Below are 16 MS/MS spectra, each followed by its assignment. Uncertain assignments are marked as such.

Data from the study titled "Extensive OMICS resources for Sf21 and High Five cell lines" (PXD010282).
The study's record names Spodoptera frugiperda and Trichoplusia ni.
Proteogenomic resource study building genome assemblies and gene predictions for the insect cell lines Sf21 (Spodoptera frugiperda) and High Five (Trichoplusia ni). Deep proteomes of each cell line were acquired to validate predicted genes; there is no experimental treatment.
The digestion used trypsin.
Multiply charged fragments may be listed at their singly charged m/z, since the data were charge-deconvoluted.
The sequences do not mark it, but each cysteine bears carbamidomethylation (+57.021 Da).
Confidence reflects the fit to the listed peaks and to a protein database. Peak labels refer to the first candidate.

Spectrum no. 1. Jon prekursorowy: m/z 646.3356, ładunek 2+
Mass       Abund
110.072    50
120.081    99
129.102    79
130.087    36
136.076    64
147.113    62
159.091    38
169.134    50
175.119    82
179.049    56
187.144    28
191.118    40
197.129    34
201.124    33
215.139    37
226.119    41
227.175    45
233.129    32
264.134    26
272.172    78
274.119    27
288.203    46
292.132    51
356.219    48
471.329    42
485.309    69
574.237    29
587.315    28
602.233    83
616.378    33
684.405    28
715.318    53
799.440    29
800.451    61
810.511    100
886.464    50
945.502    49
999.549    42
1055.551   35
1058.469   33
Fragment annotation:
175.119 y1
272.172 y2
684.405 y6
799.440 y7
886.464 y8
999.549 y9
292.132 b2
274.119 b2-H2O
264.134 a2
136.076 imm. Y
Best hit: QYLSDLVAEPR picked at isotope +1
P(correct): 0.90
Alternative assignments: nothing close
PTMs: none
Calculated monoisotopic mass: 1289.6616 Da
Cleavages seen: 6 of 10

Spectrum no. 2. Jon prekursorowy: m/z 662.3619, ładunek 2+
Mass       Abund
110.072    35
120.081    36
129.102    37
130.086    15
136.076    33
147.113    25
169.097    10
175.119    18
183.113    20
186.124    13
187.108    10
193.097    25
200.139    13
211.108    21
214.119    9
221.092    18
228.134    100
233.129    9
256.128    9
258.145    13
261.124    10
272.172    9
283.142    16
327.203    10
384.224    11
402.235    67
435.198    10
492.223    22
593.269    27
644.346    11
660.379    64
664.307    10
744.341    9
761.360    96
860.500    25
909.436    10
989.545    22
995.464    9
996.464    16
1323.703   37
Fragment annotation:
175.119 y1
272.172 y2
660.379 y5
860.500 y7
989.545 y8
221.092 b2
193.097 a2
136.076 imm. Y
Best hit: GYLESLPYKPR picked at isotope +1
P(correct): 0.99
Alternative assignments: nothing close
PTMs: none
Calculated monoisotopic mass: 1321.7030 Da
Cleavages seen: 6 of 10

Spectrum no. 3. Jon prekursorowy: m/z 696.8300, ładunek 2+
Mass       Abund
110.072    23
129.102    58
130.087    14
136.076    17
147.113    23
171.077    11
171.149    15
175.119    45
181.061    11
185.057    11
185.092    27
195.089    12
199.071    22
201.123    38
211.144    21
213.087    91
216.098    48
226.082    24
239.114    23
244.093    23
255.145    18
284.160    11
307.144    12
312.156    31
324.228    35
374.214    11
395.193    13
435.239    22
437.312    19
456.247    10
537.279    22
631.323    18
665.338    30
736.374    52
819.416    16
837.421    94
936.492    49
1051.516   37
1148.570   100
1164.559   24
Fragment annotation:
175.119 y1
374.214 y3
537.279 y4
665.338 y5
736.374 y6
837.421 y7
936.492 y8
1051.516 y9
1148.570 y10
244.093 b2
819.416 y7-H2O
226.082 b2-H2O
216.098 a2
185.092 internal PD-CO
201.123 internal VT
213.087 internal PD
312.156 internal PDV
136.076 imm. Y
Best hit: NEPDVTAQYAQR picked at isotope +1
P(correct): 0.99
Alternative assignments: nothing close
PTMs: none
Calculated monoisotopic mass: 1390.6477 Da
Cleavages seen: 9 of 11

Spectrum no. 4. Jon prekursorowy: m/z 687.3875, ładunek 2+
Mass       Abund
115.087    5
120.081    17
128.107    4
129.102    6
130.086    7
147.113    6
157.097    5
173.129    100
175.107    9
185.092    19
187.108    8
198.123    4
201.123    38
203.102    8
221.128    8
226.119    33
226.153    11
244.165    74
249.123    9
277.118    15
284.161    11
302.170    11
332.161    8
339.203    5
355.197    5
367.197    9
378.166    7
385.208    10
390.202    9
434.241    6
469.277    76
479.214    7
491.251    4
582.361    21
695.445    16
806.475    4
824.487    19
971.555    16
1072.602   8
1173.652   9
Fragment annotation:
147.113 y1
244.165 y2
469.277 y4
582.361 y5
695.445 y6
824.487 y7
971.555 y8
1072.602 y9
1173.652 y10
201.123 b2
302.170 b3
129.102 y1-H2O
130.086 y1-NH3
226.153 y2-H2O
355.197 y3-NH3
806.475 y7-H2O
284.161 b3-H2O
385.208 b4-H2O
173.129 a2
175.107 internal TT-CO
185.092 internal TT-H2O
198.123 internal PQ-CO
203.102 internal TT
221.128 internal TF-CO
226.119 internal PQ
249.123 internal TF
277.118 internal FE
339.203 internal LPQ
378.166 internal TFE
390.202 internal FEI
479.214 internal TTFE
491.251 internal TFEI
120.081 imm. F
Best hit: SITTFEILPQPK
P(correct): 0.99
Alternative assignments: nothing close
PTMs: none
Calculated monoisotopic mass: 1372.7602 Da
Cleavages seen: 9 of 11

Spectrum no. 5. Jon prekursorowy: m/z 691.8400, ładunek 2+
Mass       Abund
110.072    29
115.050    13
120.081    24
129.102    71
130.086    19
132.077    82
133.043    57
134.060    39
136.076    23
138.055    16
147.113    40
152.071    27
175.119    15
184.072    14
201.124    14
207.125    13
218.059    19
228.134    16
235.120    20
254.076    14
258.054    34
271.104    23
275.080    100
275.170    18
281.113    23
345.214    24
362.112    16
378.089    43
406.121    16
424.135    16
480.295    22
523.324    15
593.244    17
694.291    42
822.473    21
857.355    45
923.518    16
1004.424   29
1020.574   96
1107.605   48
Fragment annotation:
147.113 y1
523.324 y4
822.473 y7
923.518 y8
1020.574 y9
1107.605 y10
275.080 b2
362.112 b3
129.102 y1-H2O
130.086 y1-NH3
258.054 b2-NH3
120.081 imm. F
133.043 imm. C(cam)
Best hit: NCSPTGLETFKK picked at isotope +1
P(correct): 0.90
Alternative assignments: nothing close
PTMs: only the fixed ones
Calculated monoisotopic mass: 1380.6708 Da
Cleavages seen: 6 of 11

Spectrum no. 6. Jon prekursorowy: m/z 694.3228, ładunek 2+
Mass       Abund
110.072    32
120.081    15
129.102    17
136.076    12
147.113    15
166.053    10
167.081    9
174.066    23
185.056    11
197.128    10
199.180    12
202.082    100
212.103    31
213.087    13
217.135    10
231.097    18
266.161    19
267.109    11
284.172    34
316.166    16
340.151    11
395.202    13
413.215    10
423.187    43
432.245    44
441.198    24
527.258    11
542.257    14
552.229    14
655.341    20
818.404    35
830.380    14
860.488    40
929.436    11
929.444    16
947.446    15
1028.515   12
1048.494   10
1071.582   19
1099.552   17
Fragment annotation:
147.113 y1
284.172 y2
413.215 y3
542.257 y4
655.341 y5
818.404 y6
947.446 y7
1048.494 y8
340.151 b3
441.198 b4
129.102 y1-H2O
266.161 y2-H2O
395.202 y3-H2O
929.436 y7-H2O
423.187 b4-H2O
552.229 b5-H2O
110.072 imm. H
136.076 imm. Y
Best hit: ED(-h2o)LTEYLEEHK
P(correct): 0.65
Alternative assignments: E(-h2o)DLTEYLEEHK, probability 0.20

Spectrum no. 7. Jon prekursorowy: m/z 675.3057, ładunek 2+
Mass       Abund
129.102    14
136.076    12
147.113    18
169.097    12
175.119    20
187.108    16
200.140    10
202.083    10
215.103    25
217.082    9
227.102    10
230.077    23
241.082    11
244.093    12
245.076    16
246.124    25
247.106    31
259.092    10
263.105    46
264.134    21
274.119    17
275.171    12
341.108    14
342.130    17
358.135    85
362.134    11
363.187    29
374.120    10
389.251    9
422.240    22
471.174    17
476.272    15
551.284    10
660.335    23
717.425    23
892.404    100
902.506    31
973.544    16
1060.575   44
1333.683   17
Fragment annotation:
147.113 y1
275.171 y3
422.240 y4
551.284 y5
892.404 y8
230.077 b2
358.135 b3
129.102 y1-H2O
200.140 y2-H2O
341.108 b3-NH3
202.083 a2
342.130 internal PED
374.120 internal EDE
471.174 internal PEDE
Best hit: NDQVPEDEFGAK picked at isotope +1
P(correct): 0.99
Alternative assignments: nothing close
PTMs: none
Calculated monoisotopic mass: 1347.5943 Da
Cleavages seen: 7 of 11

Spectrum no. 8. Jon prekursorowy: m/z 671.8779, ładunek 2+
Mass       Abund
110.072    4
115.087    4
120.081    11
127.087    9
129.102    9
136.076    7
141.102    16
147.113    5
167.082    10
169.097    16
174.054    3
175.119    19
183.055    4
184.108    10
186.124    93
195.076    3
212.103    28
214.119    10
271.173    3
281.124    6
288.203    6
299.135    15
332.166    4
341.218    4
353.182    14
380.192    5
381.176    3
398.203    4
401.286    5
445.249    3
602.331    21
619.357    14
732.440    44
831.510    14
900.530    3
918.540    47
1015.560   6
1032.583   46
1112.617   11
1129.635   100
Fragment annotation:
175.119 y1
288.203 y2
401.286 y3
619.357 y4
732.440 y5
831.510 y6
918.540 y7
1032.583 y8
1129.635 y9
214.119 b2
271.173 y2-NH3
602.331 y4-NH3
900.530 y7-H2O
1015.560 y8-NH3
1112.617 y9-NH3
186.124 a2
184.108 internal PN-CO
212.103 internal PN
281.124 internal PNS-H2O
299.135 internal PNS
398.203 internal VPNS
Best hit: NVPNSVLW(diox)LLR
P(correct): 0.90
Alternative assignments: nothing close
PTMs: dioxidation on W8
Calculated monoisotopic mass: 1341.7405 Da
Cleavages seen: 9 of 10
Protein match: protein O-GlcNAc transferase (LOC118276516, A0A2H1VIU1)
Species: Spodoptera frugiperda

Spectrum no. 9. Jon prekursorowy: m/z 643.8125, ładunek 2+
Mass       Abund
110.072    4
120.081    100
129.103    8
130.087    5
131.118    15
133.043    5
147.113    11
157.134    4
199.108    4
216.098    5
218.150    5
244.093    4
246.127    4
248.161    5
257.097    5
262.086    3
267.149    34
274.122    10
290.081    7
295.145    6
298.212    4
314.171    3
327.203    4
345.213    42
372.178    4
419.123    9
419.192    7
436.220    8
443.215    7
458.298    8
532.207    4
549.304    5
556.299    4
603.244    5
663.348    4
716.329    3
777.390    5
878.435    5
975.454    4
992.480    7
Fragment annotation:
147.113 y1
218.150 y2
436.220 y3
549.304 y4
663.348 y5
777.390 y6
878.435 y7
992.480 y8
295.145 b2
129.103 y1-H2O
130.087 y1-NH3
419.192 y3-NH3
975.454 y8-NH3
267.149 a2
216.098 internal NT
120.081 imm. F
Best hit: FFNTNNLW(diox)AK
P(correct): 0.90
Alternative assignments: nothing close
PTMs: dioxidation on W8
Calculated monoisotopic mass: 1285.6091 Da
Cleavages seen: 8 of 9

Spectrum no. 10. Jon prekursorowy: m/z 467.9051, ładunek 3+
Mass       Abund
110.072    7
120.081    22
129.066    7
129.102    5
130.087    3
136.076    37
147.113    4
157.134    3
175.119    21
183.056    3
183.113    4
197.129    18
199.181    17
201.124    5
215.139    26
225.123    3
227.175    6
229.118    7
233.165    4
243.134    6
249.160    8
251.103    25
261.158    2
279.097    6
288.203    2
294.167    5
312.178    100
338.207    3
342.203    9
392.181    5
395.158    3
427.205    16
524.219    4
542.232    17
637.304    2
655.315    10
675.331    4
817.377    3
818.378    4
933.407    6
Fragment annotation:
175.119 y1
312.178 y2
427.205 y3
542.232 y4
655.315 y5
818.378 y6
933.407 y7
243.134 b2
294.167 y2-H2O
524.219 y4-H2O
637.304 y5-H2O
225.123 b2-H2O
338.207 b3-H2O
215.139 a2
199.181 internal IL-CO
201.124 internal LD-CO
227.175 internal IL
229.118 internal LD
251.103 internal DY-CO
279.097 internal DY
342.203 internal LLD
392.181 internal LDY
110.072 imm. H
136.076 imm. Y
Best hit: EILLDYIDN(deam)HR
P(correct): 0.99
Alternative assignments: nothing close
PTMs: deamidation on N9
Calculated monoisotopic mass: 1400.6936 Da
Cleavages seen: 8 of 10
Protein match: mRNA-capping enzyme (LOC118281851, A0A2H1VYM1)
Species: Spodoptera frugiperda

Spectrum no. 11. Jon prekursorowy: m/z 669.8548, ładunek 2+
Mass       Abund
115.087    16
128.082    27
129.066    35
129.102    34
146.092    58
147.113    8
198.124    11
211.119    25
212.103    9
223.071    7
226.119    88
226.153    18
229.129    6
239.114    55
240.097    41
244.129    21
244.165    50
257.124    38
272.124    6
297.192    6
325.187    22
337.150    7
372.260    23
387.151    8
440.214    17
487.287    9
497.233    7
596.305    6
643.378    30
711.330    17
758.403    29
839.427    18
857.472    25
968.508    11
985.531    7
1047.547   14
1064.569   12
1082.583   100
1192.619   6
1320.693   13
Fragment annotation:
147.113 y1
244.165 y2
372.260 y3
487.287 y4
643.378 y6
758.403 y7
857.472 y8
985.531 y9
1082.583 y10
257.124 b2
129.102 y1-H2O
226.153 y2-H2O
968.508 y9-NH3
1064.569 y10-H2O
239.114 b2-H2O
240.097 b2-NH3
337.150 b3-NH3
229.129 a2
198.124 internal QP-CO
226.119 internal QP
244.129 internal DK
272.124 internal VN(deam)G
325.187 internal PQV
387.151 internal N(deam)GVD
440.214 internal PQVN(deam)
497.233 internal PQVN(deam)G
596.305 internal PQVN(deam)GV
Best hit: QQPQVN(deam)GVDKPK
P(correct): 0.99
Alternative assignments: nothing close
PTMs: deamidation on N6
Calculated monoisotopic mass: 1337.6939 Da
Cleavages seen: 9 of 11

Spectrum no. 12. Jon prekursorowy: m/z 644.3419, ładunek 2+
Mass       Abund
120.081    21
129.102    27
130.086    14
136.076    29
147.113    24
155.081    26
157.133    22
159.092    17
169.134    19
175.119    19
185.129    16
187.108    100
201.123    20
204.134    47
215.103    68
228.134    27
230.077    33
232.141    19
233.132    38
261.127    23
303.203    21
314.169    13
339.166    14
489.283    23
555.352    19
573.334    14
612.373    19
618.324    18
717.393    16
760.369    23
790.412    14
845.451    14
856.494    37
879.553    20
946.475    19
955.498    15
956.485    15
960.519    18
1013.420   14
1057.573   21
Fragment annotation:
147.113 y1
204.134 y2
303.203 y3
489.283 y4
618.324 y5
717.393 y6
845.451 y7
215.103 b2
314.169 b3
129.102 y1-H2O
130.086 y1-NH3
955.498 y8-H2O
956.485 y8-NH3
187.108 a2
228.134 internal VQ
159.092 imm. W
Best hit: DVVQQVEWVGK picked at isotope +1
P(correct): 0.99
Alternative assignments: nothing close
PTMs: none
Calculated monoisotopic mass: 1285.6667 Da
Cleavages seen: 9 of 10

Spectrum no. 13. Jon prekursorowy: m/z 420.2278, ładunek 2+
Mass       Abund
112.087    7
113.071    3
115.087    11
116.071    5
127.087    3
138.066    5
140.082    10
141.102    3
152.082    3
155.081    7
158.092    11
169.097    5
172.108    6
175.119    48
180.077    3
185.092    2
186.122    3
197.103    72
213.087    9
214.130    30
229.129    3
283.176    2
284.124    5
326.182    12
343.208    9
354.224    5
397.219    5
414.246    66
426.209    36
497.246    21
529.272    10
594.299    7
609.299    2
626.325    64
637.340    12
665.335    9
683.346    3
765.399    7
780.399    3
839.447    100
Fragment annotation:
175.119 y1
343.208 y3
414.246 y4
529.272 y5
626.325 y6
214.130 b2
426.209 b4
497.246 b5
594.299 b6
665.335 b7
158.092 y1-NH3
229.129 y2-NH3
326.182 y3-NH3
397.219 y4-NH3
609.299 y6-NH3
765.399 y7-NH3
197.103 b2-NH3
637.340 a7
839.447 parent
141.102 internal AP-CO
169.097 internal AP
185.092 internal PD-CO
213.087 internal PD
284.124 internal PDA
112.087 imm. R-NH3
Best hit: GRPDAPAR
P(correct): 0.99
Alternative assignments: nothing close
PTMs: none
Calculated monoisotopic mass: 838.4409 Da
Cleavages seen: 6 of 7
Termini: one end was not made by the enzyme

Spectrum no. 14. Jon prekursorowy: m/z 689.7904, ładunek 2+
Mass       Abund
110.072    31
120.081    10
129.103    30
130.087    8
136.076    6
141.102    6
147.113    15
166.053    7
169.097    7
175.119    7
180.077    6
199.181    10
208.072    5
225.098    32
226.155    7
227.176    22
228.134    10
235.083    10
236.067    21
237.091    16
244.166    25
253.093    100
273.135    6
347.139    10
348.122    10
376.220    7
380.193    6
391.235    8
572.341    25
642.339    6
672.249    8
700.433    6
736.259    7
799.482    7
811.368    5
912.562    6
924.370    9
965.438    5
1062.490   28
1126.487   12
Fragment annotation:
147.113 y1
244.166 y2
391.235 y3
811.368 y6
1126.487 y9
253.093 b2
129.103 y1-H2O
130.087 y1-NH3
226.155 y2-H2O
965.438 y8-CH4SO
1062.490 y9-CH4SO
235.083 b2-H2O
225.098 a2
141.102 internal PA-CO
169.097 internal PA
736.259 internal PAM(ox)SW(diox)D
110.072 imm. H
120.081 imm. F
Best hit: DHPAM(ox)SW(diox)DFPK
P(correct): 0.85
Alternative assignments: nothing close
PTMs: oxidation on M5 and dioxidation on W7
Calculated monoisotopic mass: 1377.5660 Da
Cleavages seen: 5 of 10

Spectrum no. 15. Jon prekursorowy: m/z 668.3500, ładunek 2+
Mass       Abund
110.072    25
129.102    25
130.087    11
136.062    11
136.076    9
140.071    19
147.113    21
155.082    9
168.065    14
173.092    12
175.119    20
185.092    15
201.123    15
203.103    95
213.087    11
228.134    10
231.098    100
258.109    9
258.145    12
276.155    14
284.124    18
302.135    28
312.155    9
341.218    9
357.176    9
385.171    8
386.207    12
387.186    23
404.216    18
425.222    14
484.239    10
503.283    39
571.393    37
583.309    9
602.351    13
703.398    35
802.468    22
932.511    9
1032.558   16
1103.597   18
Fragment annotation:
147.113 y1
276.155 y2
404.216 y3
503.283 y4
602.351 y5
703.398 y6
802.468 y7
1032.558 y9
1103.597 y10
231.098 b2
302.135 b3
129.102 y1-H2O
130.087 y1-NH3
258.145 y2-H2O
386.207 y3-H2O
387.186 y3-NH3
213.087 b2-H2O
284.124 b3-H2O
385.171 b4-H2O
203.103 a2
155.082 internal AT-H2O
173.092 internal AT
201.123 internal VT
228.134 internal VQ
258.109 internal QE
357.176 internal VQE
Best hit: TEATEVTVVQEK picked at isotope +2
P(correct): 0.99
Alternative assignments: nothing close
PTMs: none
Calculated monoisotopic mass: 1332.6773 Da
Cleavages seen: 9 of 11

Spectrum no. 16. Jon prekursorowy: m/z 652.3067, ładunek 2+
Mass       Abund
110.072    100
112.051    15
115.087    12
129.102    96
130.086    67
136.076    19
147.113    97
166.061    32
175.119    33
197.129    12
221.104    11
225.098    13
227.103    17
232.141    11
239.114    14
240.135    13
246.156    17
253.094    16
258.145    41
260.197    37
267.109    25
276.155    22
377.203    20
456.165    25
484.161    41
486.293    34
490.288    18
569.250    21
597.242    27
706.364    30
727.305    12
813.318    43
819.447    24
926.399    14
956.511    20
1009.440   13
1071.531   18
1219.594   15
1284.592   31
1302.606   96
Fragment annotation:
147.113 y1
276.155 y2
377.203 y3
490.288 y4
706.364 y6
819.447 y7
956.511 y8
1071.531 y9
484.161 b4
597.242 b5
813.318 b7
926.399 b8
129.102 y1-H2O
130.086 y1-NH3
258.145 y2-H2O
1009.440 b9-H2O
456.165 a4
569.250 a5
1302.606 parent
225.098 internal DH-CO
253.094 internal DH
110.072 imm. H
Best hit: ACDHITDLTEK picked at isotope +1
P(correct): 0.99
Alternative assignments: nothing close
PTMs: only the fixed ones
Calculated monoisotopic mass: 1301.5922 Da
Cleavages seen: 8 of 10